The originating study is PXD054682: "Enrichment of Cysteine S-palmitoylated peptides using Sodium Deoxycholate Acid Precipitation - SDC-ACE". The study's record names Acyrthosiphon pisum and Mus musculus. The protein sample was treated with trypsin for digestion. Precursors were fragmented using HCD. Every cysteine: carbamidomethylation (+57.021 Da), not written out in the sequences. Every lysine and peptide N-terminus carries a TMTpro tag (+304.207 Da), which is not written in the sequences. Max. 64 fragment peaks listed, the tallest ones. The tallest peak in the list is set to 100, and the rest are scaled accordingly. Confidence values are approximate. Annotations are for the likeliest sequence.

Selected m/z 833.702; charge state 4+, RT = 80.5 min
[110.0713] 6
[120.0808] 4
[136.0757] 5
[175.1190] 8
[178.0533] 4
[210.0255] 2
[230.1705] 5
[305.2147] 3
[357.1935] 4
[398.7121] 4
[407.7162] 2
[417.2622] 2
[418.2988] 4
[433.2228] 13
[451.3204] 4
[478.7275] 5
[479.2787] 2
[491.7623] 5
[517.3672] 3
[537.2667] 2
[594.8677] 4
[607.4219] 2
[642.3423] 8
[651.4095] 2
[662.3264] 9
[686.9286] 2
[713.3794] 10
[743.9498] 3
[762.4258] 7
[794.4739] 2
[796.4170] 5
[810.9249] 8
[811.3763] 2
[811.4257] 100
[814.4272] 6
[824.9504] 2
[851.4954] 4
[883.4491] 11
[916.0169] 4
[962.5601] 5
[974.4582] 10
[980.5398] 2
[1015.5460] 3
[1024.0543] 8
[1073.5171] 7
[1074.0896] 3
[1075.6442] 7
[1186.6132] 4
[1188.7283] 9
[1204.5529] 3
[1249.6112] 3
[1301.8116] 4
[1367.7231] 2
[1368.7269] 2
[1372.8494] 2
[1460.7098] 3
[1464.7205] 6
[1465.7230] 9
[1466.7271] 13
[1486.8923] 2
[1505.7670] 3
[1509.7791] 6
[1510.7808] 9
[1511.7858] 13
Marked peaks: y1 +R 175.1190; y2 +K 607.4219; y4++ +PE 417.2622; y5 +E 962.5601; y6 +I 1075.6442; y7 +I 1188.7283; y7++ 594.8677; y8 +I 1301.8116; y8++ 651.4095; y9 +A 1372.8494; y9++ 686.9286; y10 +N 1486.8923; y10++ 743.9498; y11++ +T 794.4739; y12++ +N 851.4954; y13++ +E 916.0169; y14++ +E 980.5398; y15++ +S 1024.0543; b2 +SS 479.2787; b3 +Y 642.3423; b4 +A 713.3794; b5 +T 814.4272; b6 +C 974.4582; b7 +V 1073.5171; b8 +L 1186.6132; y15-NH3++ 1015.5460; b5-H2O 796.4170; immonium Y 136.0757; cleaved tag 305.2147
Ranked matches:
1. SSYATCVLVSEENTNAIIIEPEKR - 99%
Elemental formula: C132[13C]14H241N33[15N]4O48S
Theoretical neutral mass: 3330.7627 Da
Bond coverage: 21 of 23
Residues the ladder does not order: S1-S2, P21-E22